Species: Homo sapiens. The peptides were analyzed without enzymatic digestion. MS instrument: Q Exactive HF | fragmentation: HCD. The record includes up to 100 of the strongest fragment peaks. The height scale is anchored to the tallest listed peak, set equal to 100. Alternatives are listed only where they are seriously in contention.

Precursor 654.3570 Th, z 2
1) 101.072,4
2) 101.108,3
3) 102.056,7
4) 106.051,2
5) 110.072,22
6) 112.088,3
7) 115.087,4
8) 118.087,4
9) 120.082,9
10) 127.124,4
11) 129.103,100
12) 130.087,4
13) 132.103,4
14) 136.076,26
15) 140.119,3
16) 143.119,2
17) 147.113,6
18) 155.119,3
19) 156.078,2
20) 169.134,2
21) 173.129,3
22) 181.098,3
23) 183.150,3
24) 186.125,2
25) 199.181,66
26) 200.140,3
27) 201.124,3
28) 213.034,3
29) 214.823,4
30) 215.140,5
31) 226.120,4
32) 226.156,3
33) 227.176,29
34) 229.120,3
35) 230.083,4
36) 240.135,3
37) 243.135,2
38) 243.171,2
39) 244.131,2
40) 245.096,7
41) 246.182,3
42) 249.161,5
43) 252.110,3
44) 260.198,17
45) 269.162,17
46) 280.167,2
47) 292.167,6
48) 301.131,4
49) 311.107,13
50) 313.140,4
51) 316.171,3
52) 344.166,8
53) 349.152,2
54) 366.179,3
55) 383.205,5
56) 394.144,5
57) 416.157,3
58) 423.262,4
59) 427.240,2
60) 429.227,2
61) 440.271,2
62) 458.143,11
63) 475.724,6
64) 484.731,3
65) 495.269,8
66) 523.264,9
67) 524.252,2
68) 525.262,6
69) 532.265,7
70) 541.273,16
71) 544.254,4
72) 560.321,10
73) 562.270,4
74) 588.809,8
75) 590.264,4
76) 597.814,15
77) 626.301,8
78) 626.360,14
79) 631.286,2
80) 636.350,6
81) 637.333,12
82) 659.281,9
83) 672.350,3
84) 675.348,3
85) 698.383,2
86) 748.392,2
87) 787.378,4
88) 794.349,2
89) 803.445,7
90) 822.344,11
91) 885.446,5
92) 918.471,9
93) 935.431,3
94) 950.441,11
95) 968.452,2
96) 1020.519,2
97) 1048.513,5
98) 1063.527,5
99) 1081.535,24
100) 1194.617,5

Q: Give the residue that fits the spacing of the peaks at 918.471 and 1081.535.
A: Between the peaks lies a gap of 163.064, matching tyrosine (Y), for which the residue mass is 163.063.

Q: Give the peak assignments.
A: K immonium = 101.11, H immonium = 110.07, y1 = 132.10, Y immonium = 136.08, a2 = 199.18, b2 = 227.18, y2-17 = 243.17, y2 = 260.20, int DHY = 416.16, y3 = 423.26, int HYK = 429.23, y8-18(2+) = 532.27, y8(2+) = 541.27, int KDHY = 544.25, y4 = 560.32, b9(2+) = 588.81, y9(2+) = 597.81, y5 = 675.35, b6 = 748.39, y6 = 803.45, b7 = 885.45, y7 = 918.47, a8 = 1020.52, b8 = 1048.51, y8-18 = 1063.53, y8 = 1081.54, y9 = 1194.62

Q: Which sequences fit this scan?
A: ILYDKDHYKL
P(correct): 0.99

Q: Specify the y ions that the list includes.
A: y1, y2, y3, y4, y5, y6, y7, y8 and y9.

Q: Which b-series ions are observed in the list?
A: b2, b6, b7, b8 and b9.